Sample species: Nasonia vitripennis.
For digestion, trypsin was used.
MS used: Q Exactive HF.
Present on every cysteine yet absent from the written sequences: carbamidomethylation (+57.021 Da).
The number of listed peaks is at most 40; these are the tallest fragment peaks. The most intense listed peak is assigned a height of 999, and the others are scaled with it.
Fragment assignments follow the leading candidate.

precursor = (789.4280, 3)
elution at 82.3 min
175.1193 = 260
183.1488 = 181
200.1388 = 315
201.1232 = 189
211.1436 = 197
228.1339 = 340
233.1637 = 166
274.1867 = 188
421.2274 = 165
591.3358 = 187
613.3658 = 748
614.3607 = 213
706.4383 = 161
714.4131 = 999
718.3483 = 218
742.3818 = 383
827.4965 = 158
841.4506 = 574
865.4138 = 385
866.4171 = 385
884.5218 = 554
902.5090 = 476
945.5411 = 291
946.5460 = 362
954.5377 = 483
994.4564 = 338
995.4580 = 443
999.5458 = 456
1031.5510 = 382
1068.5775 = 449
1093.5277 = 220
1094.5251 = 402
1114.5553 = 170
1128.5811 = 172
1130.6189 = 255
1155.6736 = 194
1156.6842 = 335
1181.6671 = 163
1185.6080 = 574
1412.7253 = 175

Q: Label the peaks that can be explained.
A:
- 175.1193: y1+
- 274.1867: y2+
- 613.3658: y5+
- 714.4131: y6+
- 827.4965: y7+
- 884.5218: y8+
- 999.5458: y9+
- 1128.5811: y10+
- 1185.6080: y11+
- 1412.7253: y13+
- 742.3818: b6+
- 841.4506: b7+
- 421.2274: b7++
- 954.5377: b8+
- 1068.5775: b9+
- 1181.6671: b10+
- 591.3358: b10++
- 183.1488: internal PL-CO
- 200.1388: internal QV-CO
- 211.1436: internal PL
- 228.1339: internal QV

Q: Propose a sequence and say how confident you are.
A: DRTLQQVINLGEDGITPLEVR
Est. probability: 99%

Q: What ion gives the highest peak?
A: m/z 714.4131 is assigned as y6+, that is, the last 6 residues (TPLEVR), charge 1+.

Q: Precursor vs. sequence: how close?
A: Calculated m/z 789.4273 implies an error of +0.9 ppm.

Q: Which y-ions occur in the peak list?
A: y1, y2, y5, y6, y7, y8, y9, y10, y11 and y13.